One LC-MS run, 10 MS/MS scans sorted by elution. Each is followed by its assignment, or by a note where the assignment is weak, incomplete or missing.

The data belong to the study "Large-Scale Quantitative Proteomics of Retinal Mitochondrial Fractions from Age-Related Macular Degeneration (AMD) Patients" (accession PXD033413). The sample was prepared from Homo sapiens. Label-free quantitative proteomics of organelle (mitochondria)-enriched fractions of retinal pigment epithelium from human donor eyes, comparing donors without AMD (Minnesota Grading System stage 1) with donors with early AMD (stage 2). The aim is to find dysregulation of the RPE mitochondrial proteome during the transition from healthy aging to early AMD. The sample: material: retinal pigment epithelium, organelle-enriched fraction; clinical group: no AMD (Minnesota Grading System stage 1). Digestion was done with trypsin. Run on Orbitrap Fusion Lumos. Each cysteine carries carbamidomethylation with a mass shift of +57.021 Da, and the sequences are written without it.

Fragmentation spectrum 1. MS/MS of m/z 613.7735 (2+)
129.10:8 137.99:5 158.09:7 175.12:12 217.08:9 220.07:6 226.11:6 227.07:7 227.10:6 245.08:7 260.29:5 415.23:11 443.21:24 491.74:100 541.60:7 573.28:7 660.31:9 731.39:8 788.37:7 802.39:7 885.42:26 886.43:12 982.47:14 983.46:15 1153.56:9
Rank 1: no peptide assigned

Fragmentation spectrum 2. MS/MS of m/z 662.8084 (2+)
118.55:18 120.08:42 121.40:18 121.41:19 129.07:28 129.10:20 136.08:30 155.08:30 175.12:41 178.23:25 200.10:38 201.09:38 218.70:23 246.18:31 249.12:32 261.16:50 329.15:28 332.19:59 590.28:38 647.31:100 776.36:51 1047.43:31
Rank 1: none found

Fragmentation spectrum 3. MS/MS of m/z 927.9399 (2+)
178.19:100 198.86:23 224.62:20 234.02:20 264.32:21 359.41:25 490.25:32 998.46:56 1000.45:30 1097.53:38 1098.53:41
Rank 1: AFRDVAVDFTQDEWR
Estimated confidence: possible
Peak labels:
490.25  b4

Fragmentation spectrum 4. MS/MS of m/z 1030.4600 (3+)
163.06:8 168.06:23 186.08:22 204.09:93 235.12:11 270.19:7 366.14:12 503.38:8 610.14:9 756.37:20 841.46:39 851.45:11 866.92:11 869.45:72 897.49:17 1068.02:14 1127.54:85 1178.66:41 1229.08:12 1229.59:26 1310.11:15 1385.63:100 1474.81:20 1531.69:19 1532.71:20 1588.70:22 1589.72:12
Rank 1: unknown

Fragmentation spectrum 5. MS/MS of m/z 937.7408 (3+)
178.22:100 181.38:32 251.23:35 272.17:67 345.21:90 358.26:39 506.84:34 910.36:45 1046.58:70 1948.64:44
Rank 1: ESSCSDSTNEYMDMKPGVSYVVPTK
Estimated confidence: possible
Peak labels:
345.21  y3
1046.58  y10

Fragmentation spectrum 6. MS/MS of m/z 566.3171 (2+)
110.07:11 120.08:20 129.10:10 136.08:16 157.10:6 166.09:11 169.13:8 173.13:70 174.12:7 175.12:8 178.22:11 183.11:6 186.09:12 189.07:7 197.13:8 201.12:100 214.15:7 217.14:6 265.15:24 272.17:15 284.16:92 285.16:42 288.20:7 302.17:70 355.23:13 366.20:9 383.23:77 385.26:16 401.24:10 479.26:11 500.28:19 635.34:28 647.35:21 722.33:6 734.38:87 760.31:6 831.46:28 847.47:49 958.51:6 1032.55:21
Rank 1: VGQMNVSKLR
Estimated confidence: unlikely
Not ruled out: VQGMNVSKLR [unlikely]
The order of two neighbouring residues is in doubt.
Peak labels, taking the likeliest candidate:
129.10  a2
157.10  b2
175.12  y1
285.16  b3
288.20  y2
479.26  b9(2+)
847.47  y7
958.51  y8-17
1032.55  y9
Probable second peptide in the scan: VGQISFDLPR (2+, m/z 566.31): y2 272.17, y3 385.26, y4 500.28, y5 647.35, y6 734.38

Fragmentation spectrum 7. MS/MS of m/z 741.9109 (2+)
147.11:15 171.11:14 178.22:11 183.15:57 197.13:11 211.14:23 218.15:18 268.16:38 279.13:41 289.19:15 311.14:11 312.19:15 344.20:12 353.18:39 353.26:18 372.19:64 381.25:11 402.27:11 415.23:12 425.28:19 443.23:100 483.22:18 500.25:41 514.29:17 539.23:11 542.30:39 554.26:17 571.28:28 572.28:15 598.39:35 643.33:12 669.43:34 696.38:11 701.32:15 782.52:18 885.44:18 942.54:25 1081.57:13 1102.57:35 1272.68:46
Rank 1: none found

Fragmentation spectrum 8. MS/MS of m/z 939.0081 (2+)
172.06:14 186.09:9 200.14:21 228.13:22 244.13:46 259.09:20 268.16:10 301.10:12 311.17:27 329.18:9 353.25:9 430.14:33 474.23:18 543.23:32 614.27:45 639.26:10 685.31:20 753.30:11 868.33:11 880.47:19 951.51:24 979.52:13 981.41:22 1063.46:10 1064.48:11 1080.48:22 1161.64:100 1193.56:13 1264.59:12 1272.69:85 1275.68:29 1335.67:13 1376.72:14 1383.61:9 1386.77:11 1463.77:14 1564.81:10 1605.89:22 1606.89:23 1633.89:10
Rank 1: unknown

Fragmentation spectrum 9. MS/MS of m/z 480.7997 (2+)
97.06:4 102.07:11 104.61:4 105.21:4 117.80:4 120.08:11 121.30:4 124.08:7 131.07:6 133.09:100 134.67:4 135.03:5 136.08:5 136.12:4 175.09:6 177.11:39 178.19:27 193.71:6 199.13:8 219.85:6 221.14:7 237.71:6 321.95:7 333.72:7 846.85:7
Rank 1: none found

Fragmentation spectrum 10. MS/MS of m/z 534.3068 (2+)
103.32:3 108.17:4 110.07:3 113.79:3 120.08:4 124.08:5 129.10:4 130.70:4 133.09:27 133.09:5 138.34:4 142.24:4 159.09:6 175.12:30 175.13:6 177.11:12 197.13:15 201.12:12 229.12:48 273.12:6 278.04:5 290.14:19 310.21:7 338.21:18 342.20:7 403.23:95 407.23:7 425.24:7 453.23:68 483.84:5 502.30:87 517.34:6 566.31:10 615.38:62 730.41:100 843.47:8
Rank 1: unassigned